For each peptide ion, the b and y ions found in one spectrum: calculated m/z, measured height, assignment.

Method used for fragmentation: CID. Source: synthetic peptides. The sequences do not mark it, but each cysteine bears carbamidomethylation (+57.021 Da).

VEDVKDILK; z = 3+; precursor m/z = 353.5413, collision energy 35
147.113 9 y1
187.144 1 y3(2+)
229.118 19 b2
244.658 5 y4(2+)
260.197 5 y2
286.158 2 b5(2+)
308.705 5 y5(2+)
344.145 100 b3
358.239 49 y6(2+)
373.281 8 y3
400.213 3 b7(2+)
415.753 37 y7(2+)
443.214 3 b4
456.755 5 b8(2+)
480.274 93 y8(2+)
488.308 28 y4
616.403 9 y5
799.420 1 b7

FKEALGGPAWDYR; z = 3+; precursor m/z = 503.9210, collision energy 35
276.171 7 b2
295.171 1 b5(2+)
320.148 19 y4(2+)
338.182 46 y2
352.192 5 b7(2+)
400.719 8 b8(2+)
404.193 89 y6(2+)
405.213 35 b3
432.704 26 y7(2+)
436.237 37 b9(2+)
453.209 40 y3
461.214 38 y8(2+)
476.250 7 b4
517.756 8 y9(2+)
529.277 21 b10(2+)
553.275 2 y10(2+)
586.790 38 b11(2+)
589.334 24 b5
617.796 9 y11(2+)
639.289 100 y4
646.356 14 b6
668.322 1 b12(2+)
681.844 5 y12(2+)
703.377 52 b7
710.326 20 y5
807.378 11 y6
864.400 2 y7
871.467 14 b9
921.421 3 y8

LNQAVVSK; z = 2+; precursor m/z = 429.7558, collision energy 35
147.113 5 y1
216.644 5 y4(2+)
228.134 43 b2
234.145 31 y2
316.192 6 y6(2+)
333.213 43 y3
356.193 20 b3
373.214 13 y7(2+)
503.319 50 y5
526.298 14 b5
625.367 9 b6
631.377 100 y6
712.399 3 b7
745.420 21 y7

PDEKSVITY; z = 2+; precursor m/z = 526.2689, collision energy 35
182.081 32 y1
213.087 9 b2
283.129 74 y2
342.130 8 b3
385.208 5 b7(2+)
396.213 9 y3
435.732 33 b8(2+)
470.225 11 b4
495.281 10 y4
557.257 4 b5
582.313 1 y5
656.325 15 b6
710.408 6 y6
769.409 100 b7
839.451 15 y7
870.457 33 b8
954.478 10 y8

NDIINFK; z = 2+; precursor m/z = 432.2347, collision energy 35
230.077 44 b2
294.181 5 y2
343.161 62 b3
375.213 2 y6(2+)
408.224 28 y3
456.245 10 b4
521.308 100 y4
570.288 2 b5
634.392 87 y5
749.419 7 y6